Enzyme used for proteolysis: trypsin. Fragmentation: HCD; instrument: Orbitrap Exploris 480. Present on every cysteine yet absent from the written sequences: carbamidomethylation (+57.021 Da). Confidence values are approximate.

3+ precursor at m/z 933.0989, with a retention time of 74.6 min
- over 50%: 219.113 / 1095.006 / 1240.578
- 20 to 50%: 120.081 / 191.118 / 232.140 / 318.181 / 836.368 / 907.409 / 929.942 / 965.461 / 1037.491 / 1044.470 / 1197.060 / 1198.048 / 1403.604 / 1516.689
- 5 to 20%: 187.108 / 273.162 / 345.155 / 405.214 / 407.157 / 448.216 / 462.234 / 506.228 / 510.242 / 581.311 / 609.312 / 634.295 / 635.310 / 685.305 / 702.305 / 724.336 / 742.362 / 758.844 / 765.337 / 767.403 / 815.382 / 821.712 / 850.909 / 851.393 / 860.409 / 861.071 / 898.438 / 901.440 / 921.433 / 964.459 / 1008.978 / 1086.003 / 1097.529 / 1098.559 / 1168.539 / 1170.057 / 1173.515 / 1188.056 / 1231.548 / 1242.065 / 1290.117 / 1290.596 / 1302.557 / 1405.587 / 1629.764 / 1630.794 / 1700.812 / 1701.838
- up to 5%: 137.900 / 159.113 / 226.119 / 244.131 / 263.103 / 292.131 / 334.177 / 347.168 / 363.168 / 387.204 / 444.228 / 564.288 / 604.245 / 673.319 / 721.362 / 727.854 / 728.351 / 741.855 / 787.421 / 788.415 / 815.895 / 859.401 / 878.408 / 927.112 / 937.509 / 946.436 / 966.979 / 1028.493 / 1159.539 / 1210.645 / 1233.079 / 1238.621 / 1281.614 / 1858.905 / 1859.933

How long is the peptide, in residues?
Peptide length = 27 residues.

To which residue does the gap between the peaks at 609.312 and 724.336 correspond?
Spacing 115.024 -> aspartate (D), residue mass 115.027.

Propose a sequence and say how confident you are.
1. AFVSGFDGSAGTAIITEEHAAMWTDGR, probability 99%

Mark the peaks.
120.081 is F immonium; 159.113 is int VS-CO; 187.108 is int VS; 191.118 is a2; 219.113 is b2; 226.119 is int VSG-H2O; 232.140 is y2; 244.131 is int VSG; 263.103 is int FD; 292.131 is int SGF; 318.181 is b3; 334.177 is int FVS; 347.168 is y3; 387.204 is b4-H2O; 405.214 is b4; 407.157 is int SGFD; 444.228 is b5-H2O; 448.216 is y4; 462.234 is b5; 581.311 is a6; 609.312 is b6; 634.295 is y5; 702.305 is y12++; 724.336 is b7; 758.844 is y13++; 765.337 is y6; 815.382 is y14++; 836.368 is y7; 850.909 is y15++; 901.440 is y16++; 907.409 is y8; 921.433 is y17-NH3++; 927.112 is prec-H2O+++; 929.942 is y17++; 965.461 is y18++; 1008.978 is y19++; 1028.493 is y20-H2O++; 1037.491 is y20++; 1044.470 is y9; 1086.003 is y21-H2O++; 1095.006 is y21++; 1159.539 is y22-H2O++; 1168.539 is b13; 1173.515 is y10; 1188.056 is y23-H2O++; 1197.060 is y23++; 1231.548 is y24-H2O++; 1240.578 is y24++; 1281.614 is b14; 1302.557 is y11; 1403.604 is y12; 1516.689 is y13; 1629.764 is y14; 1700.812 is y15